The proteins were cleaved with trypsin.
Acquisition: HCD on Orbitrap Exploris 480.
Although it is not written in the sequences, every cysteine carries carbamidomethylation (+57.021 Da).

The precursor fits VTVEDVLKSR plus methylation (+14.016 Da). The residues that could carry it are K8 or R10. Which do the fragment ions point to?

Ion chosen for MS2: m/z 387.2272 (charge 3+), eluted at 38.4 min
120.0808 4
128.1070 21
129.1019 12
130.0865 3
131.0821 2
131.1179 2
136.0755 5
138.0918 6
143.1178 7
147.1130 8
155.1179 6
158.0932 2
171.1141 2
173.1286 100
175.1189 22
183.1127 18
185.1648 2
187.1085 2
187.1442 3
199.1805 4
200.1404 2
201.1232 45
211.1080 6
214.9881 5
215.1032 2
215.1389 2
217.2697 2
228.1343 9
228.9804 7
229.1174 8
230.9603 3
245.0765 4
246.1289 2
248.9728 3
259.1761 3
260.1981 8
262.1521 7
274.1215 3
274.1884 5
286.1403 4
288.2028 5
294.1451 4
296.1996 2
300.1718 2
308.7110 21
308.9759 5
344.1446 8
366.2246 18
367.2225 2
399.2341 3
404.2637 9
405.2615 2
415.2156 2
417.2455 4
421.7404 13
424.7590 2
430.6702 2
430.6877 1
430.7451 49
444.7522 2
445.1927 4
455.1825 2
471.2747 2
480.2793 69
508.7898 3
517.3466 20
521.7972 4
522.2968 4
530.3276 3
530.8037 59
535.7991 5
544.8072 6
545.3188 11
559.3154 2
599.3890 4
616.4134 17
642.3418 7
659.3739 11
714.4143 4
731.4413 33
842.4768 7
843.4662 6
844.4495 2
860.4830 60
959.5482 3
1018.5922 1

Modification at K8 explains y1 at 175.1189 and y2 at 262.1521; modification at R10 does not. Site = K8; peptide = VTVEDVLK(me)SR.

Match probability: 90%
Interpreted peaks: 173.1286: a2, 480.2793: y8^2+, 860.4830: y7, 530.8037: y9^2+, 430.7451: y7^2+, 201.1232: b2, 731.4413: y6, 175.1189: y1, 308.7110: y5^2+, 517.3466: y4, 366.2246: y6^2+, 183.1127: b2-H2O, 616.4134: y5, 421.7404: y7-H2O^2+, 404.2637: y3, 229.1174: int(VE), 344.1446: int(VED), 842.4768: y7-H2O, 262.1521: y2, 211.1080: int(VE-H2O), 522.2968: y9-H2O^2+ M+1, 714.4143: y6-NH3, 521.7972: y9-H2O^2+, 445.1927: int(TVED), 599.3890: y5-NH3, 245.0765: int(ED), 959.5482: y8, 259.1761: y4^2+, 215.1032: int(DV), 158.0932: y1-NH3, 187.1085: int(DV-CO), 471.2747: y8-H2O^2+